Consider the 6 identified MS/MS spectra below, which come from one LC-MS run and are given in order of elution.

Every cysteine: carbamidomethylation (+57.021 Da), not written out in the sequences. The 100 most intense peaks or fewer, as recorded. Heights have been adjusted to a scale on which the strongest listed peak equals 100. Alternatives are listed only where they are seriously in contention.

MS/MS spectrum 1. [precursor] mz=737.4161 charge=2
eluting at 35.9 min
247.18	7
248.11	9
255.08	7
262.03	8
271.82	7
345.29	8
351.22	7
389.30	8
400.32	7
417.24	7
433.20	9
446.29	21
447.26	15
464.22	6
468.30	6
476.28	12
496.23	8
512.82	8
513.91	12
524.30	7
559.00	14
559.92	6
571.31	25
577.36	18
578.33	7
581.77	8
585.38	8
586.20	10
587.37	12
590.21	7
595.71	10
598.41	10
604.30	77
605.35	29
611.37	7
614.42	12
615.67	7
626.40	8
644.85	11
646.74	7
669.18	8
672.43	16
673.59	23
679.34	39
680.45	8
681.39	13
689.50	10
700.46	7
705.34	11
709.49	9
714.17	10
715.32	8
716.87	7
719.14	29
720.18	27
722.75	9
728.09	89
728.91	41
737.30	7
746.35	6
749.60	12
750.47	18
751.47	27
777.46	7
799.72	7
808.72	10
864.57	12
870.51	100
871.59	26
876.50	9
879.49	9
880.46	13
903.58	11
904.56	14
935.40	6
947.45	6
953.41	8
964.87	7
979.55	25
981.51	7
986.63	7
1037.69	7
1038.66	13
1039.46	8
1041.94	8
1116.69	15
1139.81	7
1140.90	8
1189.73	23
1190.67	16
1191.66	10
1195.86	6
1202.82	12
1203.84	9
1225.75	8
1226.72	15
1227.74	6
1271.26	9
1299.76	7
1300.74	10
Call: KRGFDAVESVLPR
Probability: 0.98
Elemental formula: C65H108N20O19
Mass error: +5.2 ppm
Bonds covered: 8 of 12
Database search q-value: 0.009
Order taken from the database: G3-D5, S9-L11
Fragment assignments: y2-NH3 (255.08) | y7(2+) (400.32) | y5 (571.31) | b5-H2O (586.20) | b5-NH3 (587.37) | b5 (604.30) | b5 M+1 (605.35) | y12(2+) (673.59) | y6 (700.46) | p-H2O(2+) (728.09) | y8 (870.51) | y8 M+1 (871.59) | b8 (903.58) | y11 (1189.73) | y11 M+1 (1190.67) | b11 (1202.82) | b11 M+1 (1203.84) | b12 (1299.76)

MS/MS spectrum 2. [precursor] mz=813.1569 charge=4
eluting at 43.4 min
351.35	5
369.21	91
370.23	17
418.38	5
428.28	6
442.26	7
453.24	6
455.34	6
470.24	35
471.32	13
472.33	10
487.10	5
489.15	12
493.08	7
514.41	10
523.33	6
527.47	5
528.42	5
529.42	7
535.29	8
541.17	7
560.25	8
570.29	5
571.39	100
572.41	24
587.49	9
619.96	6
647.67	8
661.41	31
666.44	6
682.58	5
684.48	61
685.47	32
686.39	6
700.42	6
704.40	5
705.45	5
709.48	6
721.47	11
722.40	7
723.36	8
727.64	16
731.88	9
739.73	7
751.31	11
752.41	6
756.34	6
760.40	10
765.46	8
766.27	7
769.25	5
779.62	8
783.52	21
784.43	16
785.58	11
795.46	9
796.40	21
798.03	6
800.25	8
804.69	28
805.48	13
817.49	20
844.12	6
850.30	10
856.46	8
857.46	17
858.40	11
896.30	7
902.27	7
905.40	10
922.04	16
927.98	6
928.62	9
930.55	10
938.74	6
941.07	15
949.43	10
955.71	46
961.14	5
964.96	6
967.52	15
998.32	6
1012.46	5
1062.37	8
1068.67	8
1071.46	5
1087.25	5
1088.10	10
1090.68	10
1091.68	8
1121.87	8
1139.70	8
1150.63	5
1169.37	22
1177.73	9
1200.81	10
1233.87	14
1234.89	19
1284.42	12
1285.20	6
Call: VEHAEGHVIVTCEGGDRFEGSSLVLTTPPR
Probability: 0.99
Elemental formula: C139H221N41O47S
Mass error: +3.1 ppm
Bonds covered: 9 of 29
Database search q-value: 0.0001
Order taken from the database: V1-H7, V8-I9, V10-G20, P28-R30
Fragment assignments: y3 (369.21) | y3 M+1 (370.23) | y4-NH3 (453.24) | y4 (470.24) | y4 M+1 (471.32) | y5 (571.39) | y5 M+1 (572.41) | y6-H2O (666.44) | y6 (684.48) | y6 M+1 (685.47) | b7 (760.40) | y7-H2O (765.46) | b15-H2O(2+) or b22-H2O(3+) (779.62) | y7 (783.52) | y16-H2O(2+) (857.46) | b20(2+) (1090.68) | y21(2+) (1139.70) | b22(2+) (1177.73)

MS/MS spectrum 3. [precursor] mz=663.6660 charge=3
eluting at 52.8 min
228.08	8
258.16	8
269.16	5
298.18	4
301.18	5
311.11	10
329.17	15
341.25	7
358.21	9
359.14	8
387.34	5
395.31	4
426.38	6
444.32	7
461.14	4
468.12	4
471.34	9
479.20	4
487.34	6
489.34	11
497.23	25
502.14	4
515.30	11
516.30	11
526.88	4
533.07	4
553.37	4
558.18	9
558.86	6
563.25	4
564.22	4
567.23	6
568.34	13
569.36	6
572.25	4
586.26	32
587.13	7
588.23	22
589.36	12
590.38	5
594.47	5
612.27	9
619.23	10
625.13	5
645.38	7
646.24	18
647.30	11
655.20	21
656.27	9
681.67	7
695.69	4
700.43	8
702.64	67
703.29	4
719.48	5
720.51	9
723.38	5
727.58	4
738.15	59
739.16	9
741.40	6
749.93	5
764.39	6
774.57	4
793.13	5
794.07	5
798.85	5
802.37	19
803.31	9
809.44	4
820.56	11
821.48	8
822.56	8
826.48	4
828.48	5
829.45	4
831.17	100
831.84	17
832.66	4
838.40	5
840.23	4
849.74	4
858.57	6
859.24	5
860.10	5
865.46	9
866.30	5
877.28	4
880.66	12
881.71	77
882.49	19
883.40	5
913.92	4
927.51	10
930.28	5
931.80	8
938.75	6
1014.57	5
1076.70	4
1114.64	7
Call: AGVTGEAPADALVHYGFASR
Probability: 0.90
Elemental formula: C88H133N25O28
Mass error: +0.5 ppm
Bonds covered: 6 of 19
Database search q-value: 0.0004
Order taken from the database: A1-V3, P8-H14, Y15-R20
Fragment assignments: b3 (228.08) | b4-H2O (311.11) | b4 (329.17) | a5 (358.21) | b6-H2O (497.23) | b6 (515.30) | b7 (586.26) | b7 M+1 (587.13) | y17(3+) (588.23) | y6 (700.43) | y13(2+) (702.64) | y14(2+) (738.15) | y15(2+) (802.37) | y16(2+) (831.17) | y17(2+) (881.71)

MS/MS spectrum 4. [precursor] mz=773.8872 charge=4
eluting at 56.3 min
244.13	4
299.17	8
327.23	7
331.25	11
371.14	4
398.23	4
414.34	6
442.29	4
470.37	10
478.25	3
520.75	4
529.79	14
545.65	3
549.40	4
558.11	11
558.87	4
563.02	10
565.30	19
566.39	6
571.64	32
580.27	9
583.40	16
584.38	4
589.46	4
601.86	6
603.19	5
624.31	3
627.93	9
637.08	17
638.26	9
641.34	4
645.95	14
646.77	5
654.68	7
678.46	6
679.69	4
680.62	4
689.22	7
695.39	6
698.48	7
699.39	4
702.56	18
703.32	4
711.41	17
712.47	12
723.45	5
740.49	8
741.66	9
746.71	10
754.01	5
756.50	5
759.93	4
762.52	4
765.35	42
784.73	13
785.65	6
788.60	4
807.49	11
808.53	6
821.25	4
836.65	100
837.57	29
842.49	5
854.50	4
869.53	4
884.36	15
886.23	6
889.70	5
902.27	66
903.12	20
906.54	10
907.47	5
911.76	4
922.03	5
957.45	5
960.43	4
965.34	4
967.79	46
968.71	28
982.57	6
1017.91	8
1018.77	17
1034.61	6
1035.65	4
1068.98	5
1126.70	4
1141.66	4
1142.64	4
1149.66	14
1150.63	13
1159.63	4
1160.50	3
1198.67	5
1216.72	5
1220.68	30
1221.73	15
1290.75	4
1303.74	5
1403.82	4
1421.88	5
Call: RITVIDSGDTTMMPGELADRPLYEAANR
Probability: 0.99
Elemental formula: C130H214N38O45S2
Mass error: +4.2 ppm
Bonds covered: 11 of 27
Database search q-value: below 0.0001
Order taken from the database: R1-T3, S7-G8, P14-L22, Y23-R28
Fragment assignments: b3 (371.14) | b4 (470.37) | b10(2+) (529.79) | y15(3+) (558.11) | b5-H2O (565.30) | b11(2+) (580.27) | b5 (583.40) | b5 M+1 (584.38) | b12(2+) (645.95) | b6 (698.48) | b6 M+1 (699.39) | b13(2+) (711.41) | y6 (723.45) | y15(2+) or y7 (836.65) | b8 (842.49) | y16(2+) (902.27) | b9 (957.45) | y17(2+) (967.79) | b11-H2O (1141.66) | b11 (1159.63) | b11 M+1 (1160.50) | b12 (1290.75)

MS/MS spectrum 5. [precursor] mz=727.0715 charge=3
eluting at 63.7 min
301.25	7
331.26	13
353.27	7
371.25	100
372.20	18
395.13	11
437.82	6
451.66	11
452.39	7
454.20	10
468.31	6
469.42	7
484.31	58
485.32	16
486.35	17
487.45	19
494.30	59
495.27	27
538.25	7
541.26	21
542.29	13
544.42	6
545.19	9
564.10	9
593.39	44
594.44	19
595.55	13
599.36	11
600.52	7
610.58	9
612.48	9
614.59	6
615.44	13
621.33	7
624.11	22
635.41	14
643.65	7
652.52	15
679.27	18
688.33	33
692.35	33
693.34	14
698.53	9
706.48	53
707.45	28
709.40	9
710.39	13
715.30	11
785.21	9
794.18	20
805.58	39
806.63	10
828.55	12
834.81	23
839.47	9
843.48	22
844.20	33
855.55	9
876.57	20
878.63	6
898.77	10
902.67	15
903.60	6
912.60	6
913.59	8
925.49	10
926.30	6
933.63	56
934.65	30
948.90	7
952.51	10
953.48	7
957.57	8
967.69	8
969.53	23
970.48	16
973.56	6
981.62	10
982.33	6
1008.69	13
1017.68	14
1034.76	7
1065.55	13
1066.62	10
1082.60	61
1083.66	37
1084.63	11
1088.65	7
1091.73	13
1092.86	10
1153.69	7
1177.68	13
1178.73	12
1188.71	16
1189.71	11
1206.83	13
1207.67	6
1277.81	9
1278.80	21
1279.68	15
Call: HQLANAGPLADGTGAVLVYLAK
Probability: 0.99
Elemental formula: C98H159N27O29
Mass error: +5.9 ppm
Bonds covered: 15 of 21
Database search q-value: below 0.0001
Order taken from the database: H1-Q2, L3-A6, P8-L9, A21-K22
Fragment assignments: y3 (331.26) | b10(2+) (487.45) | y4 (494.30) | y4 M+1 (495.27) | y5 (593.39) | y5 M+1 (594.44) | b13(2+) (624.11) | b6 (635.41) | b14(2+) (652.52) | b15(2+) (688.33) | b7 (692.35) | b7 M+1 (693.34) | y6 (706.48) | y6 M+1 (707.45) | b17(2+) (794.18) | y7 (805.58) | y7 M+1 (806.63) | b18(2+) (843.48) | y8 (876.57) | y9 (933.63) | y9 M+1 (934.65) | y20(2+) (957.57) | b10 (973.56) | b20(2+) (981.62) | y10 (1034.76) | b11 (1088.65) | y11 (1091.73) | y11 M+1 (1092.86) | y12 (1206.83) | y12 M+1 (1207.67) | y13 (1277.81)

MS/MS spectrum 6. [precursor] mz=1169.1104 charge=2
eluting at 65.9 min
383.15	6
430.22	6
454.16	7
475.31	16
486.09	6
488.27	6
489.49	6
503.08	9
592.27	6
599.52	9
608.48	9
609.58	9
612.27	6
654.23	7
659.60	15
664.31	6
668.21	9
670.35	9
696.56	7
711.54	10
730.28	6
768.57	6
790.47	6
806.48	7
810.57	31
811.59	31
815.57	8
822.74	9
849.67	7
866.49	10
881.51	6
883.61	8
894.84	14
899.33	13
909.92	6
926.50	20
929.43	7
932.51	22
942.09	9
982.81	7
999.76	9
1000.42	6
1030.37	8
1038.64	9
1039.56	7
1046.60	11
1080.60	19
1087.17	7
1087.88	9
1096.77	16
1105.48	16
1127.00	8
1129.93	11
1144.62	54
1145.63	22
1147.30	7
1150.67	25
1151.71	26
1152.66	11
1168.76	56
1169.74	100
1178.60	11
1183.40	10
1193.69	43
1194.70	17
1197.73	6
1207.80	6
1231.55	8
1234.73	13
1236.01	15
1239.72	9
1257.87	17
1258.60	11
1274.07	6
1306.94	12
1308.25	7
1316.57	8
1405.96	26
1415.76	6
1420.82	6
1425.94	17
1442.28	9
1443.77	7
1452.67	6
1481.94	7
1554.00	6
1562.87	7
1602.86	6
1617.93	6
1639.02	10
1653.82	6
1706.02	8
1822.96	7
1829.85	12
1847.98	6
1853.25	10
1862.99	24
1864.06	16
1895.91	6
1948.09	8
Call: MLAGLLTGHWLPDRWDGTAVK
Probability: 0.99
Elemental formula: C107H165N29O28S
Mass error: -1.6 ppm
Bonds covered: 7 of 20
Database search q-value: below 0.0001
Order taken from the database: M1-L5, T7-H9, P12-D13, R14-D16, G17-K21
Fragment assignments: y5 (475.31) | b6 (599.52) | y14-H2O(2+) (810.57) | a9 (866.49) | y16(2+) (926.50) | y8 (932.51) | b10 (1080.60) | y10 (1144.62) | y10 M+1 (1145.63) | b11 (1193.69) | b11 M+1 (1194.70) | y11-H2O (1239.72) | y11 (1257.87) | b13 (1405.96) | y12 (1443.77) | y13-H2O (1562.87) | b16 (1862.99) | b16 M+1 (1864.06) | y17-NH3 (1948.09)

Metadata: Biological source: Cutibacterium granulosum DSM 20700. Proteins were subjected to digestion with trypsin. Acquired on Orbitrap Fusion Lumos with CID. Fragment tolerance: 0.5 m/z.